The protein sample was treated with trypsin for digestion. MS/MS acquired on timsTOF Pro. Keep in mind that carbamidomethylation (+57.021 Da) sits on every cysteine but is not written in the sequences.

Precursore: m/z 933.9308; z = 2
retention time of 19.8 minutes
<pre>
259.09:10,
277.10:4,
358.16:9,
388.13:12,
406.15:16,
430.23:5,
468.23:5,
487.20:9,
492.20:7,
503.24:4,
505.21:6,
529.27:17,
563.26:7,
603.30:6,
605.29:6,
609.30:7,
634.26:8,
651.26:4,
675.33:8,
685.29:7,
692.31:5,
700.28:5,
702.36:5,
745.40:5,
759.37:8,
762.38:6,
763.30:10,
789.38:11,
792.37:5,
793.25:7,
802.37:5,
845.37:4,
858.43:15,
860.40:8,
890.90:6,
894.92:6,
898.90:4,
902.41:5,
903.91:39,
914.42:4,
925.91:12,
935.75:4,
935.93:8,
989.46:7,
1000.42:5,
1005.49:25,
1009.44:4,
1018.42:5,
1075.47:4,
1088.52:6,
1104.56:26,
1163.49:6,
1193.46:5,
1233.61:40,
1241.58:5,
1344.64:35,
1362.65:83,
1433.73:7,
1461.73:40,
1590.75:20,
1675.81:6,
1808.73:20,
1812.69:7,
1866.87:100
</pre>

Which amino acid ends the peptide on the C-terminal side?
Glutamate, written E.

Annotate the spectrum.
277.10 = y(2), 406.15 = y(3), 505.21 = y(4), 634.26 = y(5), 763.30 = y(6), 1009.44 = y(8), 430.23 = b(5), 858.43 = b(9), 1005.49 = b(10), 1104.56 = b(11), 1233.61 = b(12), 1362.65 = b(13), 1461.73 = b(14), 1590.75 = b(15), 860.40 = b(16)++, 259.09 = y(2)-H2O, 388.13 = y(3)-H2O, 487.20 = y(4)-H2O, 1344.64 = b(13)-H2O, 1433.73 = a(14), 358.16 = VEE internal

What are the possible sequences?
AATSVKDANFVEEVEEE
Confidence: 99%
Alternatives: nothing close